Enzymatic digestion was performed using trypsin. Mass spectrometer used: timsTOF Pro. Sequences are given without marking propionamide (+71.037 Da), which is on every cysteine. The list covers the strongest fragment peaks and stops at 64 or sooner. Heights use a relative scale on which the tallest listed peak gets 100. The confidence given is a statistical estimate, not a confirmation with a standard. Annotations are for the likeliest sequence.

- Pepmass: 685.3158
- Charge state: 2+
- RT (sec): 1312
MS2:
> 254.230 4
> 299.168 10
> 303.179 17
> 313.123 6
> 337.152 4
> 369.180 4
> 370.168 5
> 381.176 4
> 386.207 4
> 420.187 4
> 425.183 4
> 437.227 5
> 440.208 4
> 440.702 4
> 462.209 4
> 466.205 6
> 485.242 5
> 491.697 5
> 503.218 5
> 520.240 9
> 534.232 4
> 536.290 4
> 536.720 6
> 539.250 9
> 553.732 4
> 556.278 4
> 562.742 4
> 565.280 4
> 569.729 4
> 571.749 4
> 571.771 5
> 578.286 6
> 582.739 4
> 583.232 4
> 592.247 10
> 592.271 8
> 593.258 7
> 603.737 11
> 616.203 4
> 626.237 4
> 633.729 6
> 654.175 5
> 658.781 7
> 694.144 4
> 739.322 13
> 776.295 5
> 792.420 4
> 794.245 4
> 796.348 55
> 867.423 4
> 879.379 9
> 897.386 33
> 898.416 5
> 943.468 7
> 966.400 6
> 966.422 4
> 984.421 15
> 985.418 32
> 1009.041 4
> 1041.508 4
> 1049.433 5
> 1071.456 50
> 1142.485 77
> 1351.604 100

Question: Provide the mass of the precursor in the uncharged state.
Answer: The value is 1368.617 Da, the product of (m/z − 1.00728) and 2.

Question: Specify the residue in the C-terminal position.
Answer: R, arginine.

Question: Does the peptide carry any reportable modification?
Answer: The answer is no.

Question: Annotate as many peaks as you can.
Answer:
* 303.179 = y2+ +QR
* 592.247 = y4+ +CD
* 739.322 = y5+ +F
* 796.348 = y6+ +G
* 897.386 = y7+ +T
* 984.421 = y8+ +S
* 1071.456 = y9+ +S
* 1142.485 = y10+ +A
* 571.749 = y10++
* 299.168 = b3+ +QVA
* 386.207 = b4+ +S
* 879.379 = y7-H2O+
* 966.400 = y8-H2O+
* 562.742 = y10-H2O++
* 369.180 = b4-NH3+
* 556.278 = b6-H2O+
* 1049.433 = b10-H2O+

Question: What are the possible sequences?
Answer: QVASSTGFCDQR
Estimated probability: 99%